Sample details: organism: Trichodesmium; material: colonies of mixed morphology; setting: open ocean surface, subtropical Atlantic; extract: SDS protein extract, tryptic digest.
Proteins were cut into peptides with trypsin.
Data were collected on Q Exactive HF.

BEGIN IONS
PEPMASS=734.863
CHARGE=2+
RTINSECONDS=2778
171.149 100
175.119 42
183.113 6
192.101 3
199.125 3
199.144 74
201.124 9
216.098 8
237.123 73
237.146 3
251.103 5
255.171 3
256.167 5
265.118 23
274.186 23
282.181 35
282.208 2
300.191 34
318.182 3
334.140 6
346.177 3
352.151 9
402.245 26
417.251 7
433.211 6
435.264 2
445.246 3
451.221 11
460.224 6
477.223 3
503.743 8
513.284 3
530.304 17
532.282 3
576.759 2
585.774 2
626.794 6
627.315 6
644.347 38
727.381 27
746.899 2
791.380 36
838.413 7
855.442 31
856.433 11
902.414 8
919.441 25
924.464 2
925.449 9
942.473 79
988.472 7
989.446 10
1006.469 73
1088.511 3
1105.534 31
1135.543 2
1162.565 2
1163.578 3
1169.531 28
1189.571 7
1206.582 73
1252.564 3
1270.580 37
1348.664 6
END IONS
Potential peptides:
1. VVTYSQM[Oxidation]NQQVR, 0.99
Mods: oxidation on M7
Formula: C61H101N19O21S
Backbone bonds with an ion: 10 of 11
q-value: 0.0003
Observed mass: 1467.711 Da
Order not shown by the fragments: none
Marked peaks:
  171.149 a2
  175.119 y1
  183.113 internal VT-18
  199.144 b2
  201.124 internal VT
  216.098 internal SQ
  237.123 internal TY-28
  251.103 internal YS
  265.118 internal TY
  274.186 y2
  282.181 b3-18
  300.191 b3
  334.140 internal TYS-18
  352.151 internal TYS
  402.245 y3
  445.246 b4-18
  451.221 internal VTYS
  460.224 y7(2+)
  503.743 y8(2+)
  530.304 y4
  576.759 y9-17(2+)
  626.794 y10-18(2+)
  627.315 y5-17
  644.347 y5
  727.381 y6-64
  791.380 y6
  855.442 y7-64
  902.414 y7-17
  919.441 y7
  942.473 y8-64
  989.446 y8-17
  1006.469 y8
  1105.534 y9-64
  1169.531 y9
  1206.582 y10-64
  1252.564 y10-18
  1270.580 y10